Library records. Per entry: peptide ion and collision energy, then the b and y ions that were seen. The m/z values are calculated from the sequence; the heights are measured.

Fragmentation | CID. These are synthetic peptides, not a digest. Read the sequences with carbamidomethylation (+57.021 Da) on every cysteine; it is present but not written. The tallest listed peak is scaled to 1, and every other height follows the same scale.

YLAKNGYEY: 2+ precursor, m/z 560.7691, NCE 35
182.081(0.110) <y1>
277.155(0.320) <b2>
311.124(0.030) <y2>
348.192(0.050) <b3>
405.711(0.020) <b7++>
470.232(0.210) <b8++>
474.187(0.010) <y3>
476.287(0.020) <b4>
479.237(0.020) <y8++>
590.330(0.020) <b5>
645.251(0.030) <y5>
647.351(0.020) <b6>
773.346(0.120) <y6>
810.414(0.160) <b7>
844.384(1.000) <y7>
939.457(0.380) <b8>
957.468(0.040) <y8>

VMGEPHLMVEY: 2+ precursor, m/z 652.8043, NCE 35
231.116(0.010) <b2>
311.124(0.240) <y2>
382.692(0.020) <b7++>
410.192(0.110) <y3>
417.180(0.020) <b4>
444.718(0.060) <y7++>
448.212(0.080) <b8++>
497.746(0.120) <b9++>
509.239(0.020) <y8++>
514.233(0.120) <b5>
537.750(0.070) <y9++>
541.233(0.060) <y4>
562.267(1.000) <b10++>
764.376(0.110) <b7>
791.376(0.030) <y6>
888.428(0.080) <y7>
895.416(0.260) <b8>
994.485(0.740) <b9>
1074.492(0.020) <y9>
1123.527(0.620) <b10>

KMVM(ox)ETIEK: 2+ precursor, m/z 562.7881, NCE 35
260.143(0.050) <b2>
276.155(0.100) <y2>
359.211(0.050) <b3>
389.239(0.050) <y3>
433.220(0.025) <y7++>
490.287(0.200) <y4>
498.741(0.050) <y8++>
506.247(0.025) <b4>
619.330(0.100) <y5>
635.289(0.125) <b5>
736.337(0.075) <b6>
766.365(0.250) <y6>
849.421(0.300) <b7>
865.434(0.650) <y7>
978.463(0.475) <b8>
996.474(1.000) <y8>

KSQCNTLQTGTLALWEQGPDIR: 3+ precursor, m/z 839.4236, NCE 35
288.203(0.150) <y2>
407.706(0.020) <y7++>
480.732(0.010) <b8++>
500.283(0.380) <y4>
531.256(0.020) <b9++>
557.304(0.610) <y5>
559.767(0.030) <b10++>
592.807(0.020) <y10++>
610.290(0.020) <b11++>
618.266(0.020) <b5>
649.349(0.020) <y11++>
666.832(0.060) <b12++>
685.363(0.310) <y6>
699.872(0.030) <y12++>
702.351(0.180) <b13++>
719.314(0.030) <b6>
728.383(0.020) <y13++>
758.893(0.240) <b14++>
778.907(0.030) <y14++>
814.405(0.340) <y7>
832.398(0.020) <b7>
842.936(0.040) <y15++>
851.933(0.100) <b15++>
899.478(0.040) <y16++>
916.454(0.420) <b16++>
950.002(0.030) <y17++>
960.457(0.050) <b8>
980.483(1.000) <b17++>
1000.485(0.840) <y8>
1007.024(0.020) <y18++>
1008.994(0.820) <b18++>
1057.520(0.030) <b19++>
1061.504(0.020) <b9>
1087.039(0.010) <y19++>
1113.569(0.150) <y9>
1115.034(0.120) <b20++>
1118.526(0.010) <b10>
1151.068(0.010) <y20++>
1171.576(0.520) <b21++>
1184.606(0.070) <y10>
1194.584(0.080) <y21++>
1219.574(0.020) <b11>
1332.658(0.030) <b12>
1403.695(0.030) <b13>
1516.779(0.040) <b14>